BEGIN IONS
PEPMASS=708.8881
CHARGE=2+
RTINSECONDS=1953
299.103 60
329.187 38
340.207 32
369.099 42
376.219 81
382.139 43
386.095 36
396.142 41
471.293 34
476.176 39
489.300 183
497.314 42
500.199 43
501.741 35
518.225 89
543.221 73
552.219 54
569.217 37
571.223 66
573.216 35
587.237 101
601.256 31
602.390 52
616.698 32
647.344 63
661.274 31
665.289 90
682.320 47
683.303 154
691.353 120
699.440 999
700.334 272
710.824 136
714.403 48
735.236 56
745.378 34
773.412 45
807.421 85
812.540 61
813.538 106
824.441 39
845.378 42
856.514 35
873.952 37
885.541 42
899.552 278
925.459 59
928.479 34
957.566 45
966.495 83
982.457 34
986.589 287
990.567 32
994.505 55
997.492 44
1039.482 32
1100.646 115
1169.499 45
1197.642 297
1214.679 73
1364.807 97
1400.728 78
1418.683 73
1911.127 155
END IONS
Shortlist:
1. TTNNSSIPILQTK	99%
Mods: none
Chemical formula: C60H105N17O22
Precursor mass error: -0.3 ppm
Explained intensity: 51%
Backbone bonds with an ion: 9 of 12
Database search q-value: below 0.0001
Residues whose order the peaks leave open: Q11-K13
Annotation: {"376.219": "y3+", "489.300": "y4+", "602.390": "y5+", "699.440": "y6+", "812.540": "y7+", "899.552": "y8+", "986.589": "y9+", "1100.646": "y10+", "1214.679": "y11+", "518.225": "b5+", "928.479": "b9+", "471.293": "y4-H2O+", "1197.642": "y11-NH3+", "587.237": "b6-H2O+", "700.334": "b7-H2O+"}

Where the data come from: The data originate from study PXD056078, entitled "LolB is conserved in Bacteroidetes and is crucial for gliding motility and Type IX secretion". The sample was taken from Flavobacterium johnsoniae. The proteins were cleaved with trypsin. The mass spectrometer was timsTOF Pro.